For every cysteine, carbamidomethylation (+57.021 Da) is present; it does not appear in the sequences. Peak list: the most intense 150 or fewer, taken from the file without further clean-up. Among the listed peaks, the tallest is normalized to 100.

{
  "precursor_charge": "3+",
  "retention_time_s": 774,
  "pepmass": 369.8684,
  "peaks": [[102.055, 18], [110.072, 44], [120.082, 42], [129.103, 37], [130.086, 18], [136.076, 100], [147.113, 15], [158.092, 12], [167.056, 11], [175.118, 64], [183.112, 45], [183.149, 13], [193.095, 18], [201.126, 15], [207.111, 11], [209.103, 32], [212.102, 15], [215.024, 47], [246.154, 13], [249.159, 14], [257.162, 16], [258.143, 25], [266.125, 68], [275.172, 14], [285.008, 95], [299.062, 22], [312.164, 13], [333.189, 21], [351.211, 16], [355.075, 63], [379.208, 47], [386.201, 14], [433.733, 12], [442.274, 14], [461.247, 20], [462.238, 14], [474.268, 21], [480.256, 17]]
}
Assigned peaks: y1 = 147.113 | y2 = 275.172 | y4 = 474.268 | b2 = 209.103 | b3 = 266.125 | b4 = 379.208 | y1-H2O = 129.103 | y1-NH3 = 130.086 | y2-H2O = 257.162 | y2-NH3 = 258.143 | y3-NH3 = 386.201 | a4 = 351.211 | immonium H = 110.072
Candidate: AHGLPSAAQQK
Assignment confidence: confident
Cleavages seen: 6 of 10
Measured neutral mass: 1106.583 Da

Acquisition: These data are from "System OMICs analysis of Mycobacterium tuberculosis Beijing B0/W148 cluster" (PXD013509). The sample derives from Mycobacterium tuberculosis. Proteins were subjected to digestion with trypsin. Spectrometer: Q Exactive.